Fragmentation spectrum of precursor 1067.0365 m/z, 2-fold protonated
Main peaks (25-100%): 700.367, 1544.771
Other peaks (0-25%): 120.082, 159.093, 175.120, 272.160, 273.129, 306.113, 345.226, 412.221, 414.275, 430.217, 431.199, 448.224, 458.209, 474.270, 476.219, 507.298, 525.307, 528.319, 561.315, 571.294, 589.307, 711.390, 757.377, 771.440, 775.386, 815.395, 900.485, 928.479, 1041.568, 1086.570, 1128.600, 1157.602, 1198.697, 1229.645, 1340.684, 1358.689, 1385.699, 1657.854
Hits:
  GM[Oxidation]TGLLWETSLLDPEEGIR (confidence 0.99)
Theoretical neutral mass: 2132.0460 Da | Mass error: +5.8 ppm | Backbone bonds with an ion: 13 of 18 | Observed mass: 2132.058 Da
Annotated peaks: immonium W = 159.09, y(1) = 175.12, int. TGL = 272.16, b(3) = 306.11, y(3) = 345.23, b(5)-CH4SO = 412.22, a(5) = 448.22, b(5)-H2O = 458.21, y(4) = 474.27, b(5) = 476.22, b(6)-CH4SO = 525.31, b(6)-H2O = 571.29, b(6) = 589.31, y(6) = 700.37, b(7)-CH4SO = 711.39, b(7)-H2O = 757.38, b(7) = 775.39, y(7) = 815.40, y(8) = 928.48, y(9) = 1041.57, y(10) = 1128.60, y(11) = 1229.65, y(12)-H2O = 1340.68, y(12) = 1358.69, y(13) = 1544.77, y(14) = 1657.85

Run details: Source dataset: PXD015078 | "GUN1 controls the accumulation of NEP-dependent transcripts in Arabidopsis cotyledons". Organism of origin: Arabidopsis thaliana. Experimental condition: strain: Col-0; genotype: wild type; material: seedlings (cotyledons); treatment: lincomycin; time: 6 days after sowing; extract: soluble protein fraction. Enzyme used for proteolysis: trypsin. The data come from Q Exactive.